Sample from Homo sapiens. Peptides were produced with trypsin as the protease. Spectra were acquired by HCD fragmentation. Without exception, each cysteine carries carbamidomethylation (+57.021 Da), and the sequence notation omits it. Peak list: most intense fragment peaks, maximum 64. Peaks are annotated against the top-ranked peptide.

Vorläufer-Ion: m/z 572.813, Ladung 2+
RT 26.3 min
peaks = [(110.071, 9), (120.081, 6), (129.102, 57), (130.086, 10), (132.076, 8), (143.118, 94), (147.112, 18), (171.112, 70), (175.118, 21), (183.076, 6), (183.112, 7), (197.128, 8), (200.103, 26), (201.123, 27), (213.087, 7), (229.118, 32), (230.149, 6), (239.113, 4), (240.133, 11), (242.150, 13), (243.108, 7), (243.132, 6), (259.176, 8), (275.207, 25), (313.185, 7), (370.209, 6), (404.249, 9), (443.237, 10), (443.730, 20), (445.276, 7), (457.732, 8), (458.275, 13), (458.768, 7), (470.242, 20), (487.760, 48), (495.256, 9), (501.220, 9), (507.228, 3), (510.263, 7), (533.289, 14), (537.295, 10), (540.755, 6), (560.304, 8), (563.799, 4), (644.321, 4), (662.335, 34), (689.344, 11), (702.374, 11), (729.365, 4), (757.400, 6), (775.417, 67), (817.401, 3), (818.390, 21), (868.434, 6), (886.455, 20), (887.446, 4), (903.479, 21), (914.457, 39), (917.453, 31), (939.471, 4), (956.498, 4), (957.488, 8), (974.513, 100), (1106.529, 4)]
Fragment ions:
129.102 → y1-H2O
130.086 → y1-NH3
143.118 → a1
147.112 → y1
171.112 → b1
200.103 → int(AQ)
242.150 → b2
243.132 → int(IE)
275.207 → y2
313.185 → int(AQI)
370.209 → b3
404.249 → y3
443.237 → y7-H2O^2
443.730 → y7-NH3^2
487.760 → y8^2
501.220 → int(IEEE)
533.289 → y4
644.321 → y5-H2O
662.335 → y5
757.400 → y6-H2O
775.417 → y6
886.455 → y7-NH3
903.479 → y7
956.498 → y8-H2O
957.488 → y8-NH3
974.513 → y8
Peptide: (+42.01)-KAQIEEEKK (99%)
Modified residues: acetylation on the N-terminus
Elemental formula: C49H85N13O18
Monoisotopic mass: 1143.6136 Da
Bonds covered: 8 of 8
Protein: N-alpha-acetyltransferase 15, NatA auxiliary subunit (NAA15, Q9BXJ9)
Taxon: Homo sapiens
Measured neutral mass: 1143.611 Da
Order not shown by the fragments: none